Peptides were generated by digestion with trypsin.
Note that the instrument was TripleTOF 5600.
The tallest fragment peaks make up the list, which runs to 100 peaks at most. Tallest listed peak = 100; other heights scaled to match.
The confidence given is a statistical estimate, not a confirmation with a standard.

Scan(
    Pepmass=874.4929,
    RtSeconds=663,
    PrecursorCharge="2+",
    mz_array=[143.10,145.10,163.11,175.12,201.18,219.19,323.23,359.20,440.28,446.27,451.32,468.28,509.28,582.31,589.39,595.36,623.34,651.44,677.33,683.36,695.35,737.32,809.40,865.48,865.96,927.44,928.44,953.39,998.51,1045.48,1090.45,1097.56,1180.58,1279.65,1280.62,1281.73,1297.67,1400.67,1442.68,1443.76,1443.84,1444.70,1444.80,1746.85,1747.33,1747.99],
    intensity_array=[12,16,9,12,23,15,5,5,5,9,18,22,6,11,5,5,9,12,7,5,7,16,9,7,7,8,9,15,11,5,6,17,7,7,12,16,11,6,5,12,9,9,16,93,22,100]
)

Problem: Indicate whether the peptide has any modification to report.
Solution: Yes. Modification list: an iTRAQ 8-plex tag on the N-terminus and an iTRAQ 8-plex tag on K10.

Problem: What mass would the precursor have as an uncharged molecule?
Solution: Multiplying (m/z − 1.00728) by 2 gives a neutral mass of 1746.971 Da.

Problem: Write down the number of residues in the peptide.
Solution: 10 residues.

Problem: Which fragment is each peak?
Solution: y1 451.32, y3 651.44, b1 468.28, b2 582.31, b3 683.36, b5 927.44, b7 1097.56, b9 1297.67, b8-H2O 1180.58, b9-H2O 1279.65, b9-NH3 1280.62, a1 440.28, prec-H2O++ 865.48, prec-NH3++ 865.96

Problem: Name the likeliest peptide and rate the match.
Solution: [iTRAQ8plex]-YNTEDAVTVK[iTRAQ8plex] (99%)